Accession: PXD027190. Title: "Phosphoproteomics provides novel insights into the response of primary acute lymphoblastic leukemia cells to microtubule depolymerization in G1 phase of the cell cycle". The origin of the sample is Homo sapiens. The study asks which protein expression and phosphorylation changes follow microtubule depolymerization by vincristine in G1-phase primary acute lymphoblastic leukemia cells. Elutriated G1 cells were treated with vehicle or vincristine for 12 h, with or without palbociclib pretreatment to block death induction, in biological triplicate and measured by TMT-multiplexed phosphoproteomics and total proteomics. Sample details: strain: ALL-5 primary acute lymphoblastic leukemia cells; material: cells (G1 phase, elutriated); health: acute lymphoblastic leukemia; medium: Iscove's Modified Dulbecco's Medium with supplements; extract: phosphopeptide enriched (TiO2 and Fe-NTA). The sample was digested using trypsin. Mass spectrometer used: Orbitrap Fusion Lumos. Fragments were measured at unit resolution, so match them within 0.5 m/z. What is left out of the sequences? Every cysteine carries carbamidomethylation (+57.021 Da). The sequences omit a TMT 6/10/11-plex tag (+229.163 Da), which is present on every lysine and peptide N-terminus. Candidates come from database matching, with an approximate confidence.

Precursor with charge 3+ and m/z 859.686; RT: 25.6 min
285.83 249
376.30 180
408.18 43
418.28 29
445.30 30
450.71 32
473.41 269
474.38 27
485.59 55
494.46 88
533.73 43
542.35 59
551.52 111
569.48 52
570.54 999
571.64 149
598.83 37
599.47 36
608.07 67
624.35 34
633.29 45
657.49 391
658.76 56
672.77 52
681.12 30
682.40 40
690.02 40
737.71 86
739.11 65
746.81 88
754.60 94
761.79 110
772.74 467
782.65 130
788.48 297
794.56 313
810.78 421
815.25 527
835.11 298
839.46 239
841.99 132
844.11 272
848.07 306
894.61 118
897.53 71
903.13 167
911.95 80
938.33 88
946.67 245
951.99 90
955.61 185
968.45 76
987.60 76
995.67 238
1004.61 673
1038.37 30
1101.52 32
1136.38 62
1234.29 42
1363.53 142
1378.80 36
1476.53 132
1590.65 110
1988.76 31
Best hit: SAS[Phospho]S[Phospho]DTS[Phospho]EELNSQDSPPK
Confidence in the match: 25%
Not ruled out: S[Phospho]ASS[Phospho]DTS[Phospho]EELNSQDSPPK (prob. 15%); S[Phospho]AS[Phospho]SDTS[Phospho]EELNSQDSPPK (prob. 15%); SASS[Phospho]DT[Phospho]S[Phospho]EELNSQDSPPK (prob. 10%); something unlisted (prob. 35%)
Measured neutral mass: 2576.036 Da
What each peak is for the leading candidate: 570.54: y(3); 1004.61: b(15)^2+; 772.74: y(5); 657.49: y(4); 473.41: y(2); 285.83: y(3)^2+; 839.46: b(12)^2+; 995.67: b(15)-H2O^2+; 955.61: b(15)-H3PO4^2+; 376.30: y(1); 571.64: y(3) isotope; 1363.53: b(9); 1476.53: b(10); 894.61: b(13)-H2O^2+; 551.52: y(8)^2+; 1590.65: b(11); 754.60: y(5)-H2O; 951.99: b(14)-H2O^2+; 938.33: b(6); 494.46: y(7)^2+; 746.81: b(11)-H3PO4^2+; 911.95: b(14)-H3PO4^2+; 987.60: y(7); 608.07: y(9)^2+; 1136.38: b(8)-H3PO4; 633.29: b(9)-H3PO4^2+; 1234.29: b(8); 690.02: b(10)-H3PO4^2+; 682.40: b(9)^2+; 598.83: y(9)-H2O^2+; 624.35: b(4)-H3PO4; 474.38: y(2) isotope